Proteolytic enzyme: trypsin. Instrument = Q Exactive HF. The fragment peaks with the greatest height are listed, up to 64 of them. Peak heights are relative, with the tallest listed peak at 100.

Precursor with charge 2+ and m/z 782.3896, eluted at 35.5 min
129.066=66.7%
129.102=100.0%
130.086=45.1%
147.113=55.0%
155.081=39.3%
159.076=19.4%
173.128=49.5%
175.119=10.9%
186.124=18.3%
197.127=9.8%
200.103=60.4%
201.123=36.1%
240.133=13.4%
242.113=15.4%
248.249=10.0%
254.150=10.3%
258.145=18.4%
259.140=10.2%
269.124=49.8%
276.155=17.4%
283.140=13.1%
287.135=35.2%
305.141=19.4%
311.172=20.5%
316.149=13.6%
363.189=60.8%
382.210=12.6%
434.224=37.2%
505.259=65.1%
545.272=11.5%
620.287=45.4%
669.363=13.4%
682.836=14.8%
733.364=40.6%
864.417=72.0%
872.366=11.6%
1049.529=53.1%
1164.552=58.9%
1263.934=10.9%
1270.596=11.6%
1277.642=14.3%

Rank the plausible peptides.
GAASLDGKMIDAASEK (almost certain, 99%)

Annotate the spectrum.
147.113 -> y1, 276.155 -> y2, 363.189 -> y3, 434.224 -> y4, 505.259 -> y5, 620.287 -> y6, 733.364 -> y7, 864.417 -> y8, 1049.529 -> y10, 1164.552 -> y11, 1277.642 -> y12, 682.836 -> y13++, 129.066 -> b2, 200.103 -> b3, 287.135 -> b4, 129.102 -> y1-H2O, 130.086 -> y1-NH3, 258.145 -> y2-H2O, 269.124 -> b4-H2O, 382.210 -> b5-H2O, 1270.596 -> b14-H2O, 259.140 -> a4, 159.076 -> internal-AS, 173.128 -> internal-SL-CO, 186.124 -> internal-GK, 201.123 -> internal-SL, 316.149 -> internal-SLD

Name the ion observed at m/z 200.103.
Ion: b3. m/z: 200.103. Corresponds to the first 3 residues (GAA), charge 1+.

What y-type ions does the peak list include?
y1, y2, y3, y4, y5, y6, y7, y8, y10, y11, y12 and y13.

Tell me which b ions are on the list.
b2, b3 and b4.